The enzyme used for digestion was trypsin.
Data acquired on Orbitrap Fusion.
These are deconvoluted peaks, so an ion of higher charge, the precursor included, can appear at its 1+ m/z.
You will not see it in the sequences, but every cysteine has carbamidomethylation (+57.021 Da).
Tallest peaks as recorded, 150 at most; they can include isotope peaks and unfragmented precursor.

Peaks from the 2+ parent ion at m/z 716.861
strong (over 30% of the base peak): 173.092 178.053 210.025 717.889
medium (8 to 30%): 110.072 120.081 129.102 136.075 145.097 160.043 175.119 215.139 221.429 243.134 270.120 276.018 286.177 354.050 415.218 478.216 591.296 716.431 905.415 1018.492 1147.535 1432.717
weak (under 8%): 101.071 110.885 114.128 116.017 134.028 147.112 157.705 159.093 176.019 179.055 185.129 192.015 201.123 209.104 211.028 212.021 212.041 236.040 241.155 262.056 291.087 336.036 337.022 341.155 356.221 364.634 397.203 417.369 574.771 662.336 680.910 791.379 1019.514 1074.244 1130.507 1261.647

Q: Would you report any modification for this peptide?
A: No modifications to list.

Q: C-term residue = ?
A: Asparagine, symbol N.

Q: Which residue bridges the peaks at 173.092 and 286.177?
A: For a gap of 113.085, the match is leucine or isoleucine (L/I), with residue mass 113.084.

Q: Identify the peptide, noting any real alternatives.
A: TAIELNEALHAHN (prob. 99%)

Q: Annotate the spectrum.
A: 110.07 (imm. H); 145.10 (a2); 173.09 (b2); 270.12 (y2); 286.18 (b3); 341.16 (y3); 397.20 (b4-H2O); 415.22 (b4); 478.22 (y4); 591.30 (y5); 662.34 (y6); 791.38 (y7); 905.42 (y8); 1018.49 (y9); 1130.51 (y10-NH3); 1147.54 (y10); 1432.72 (precursor)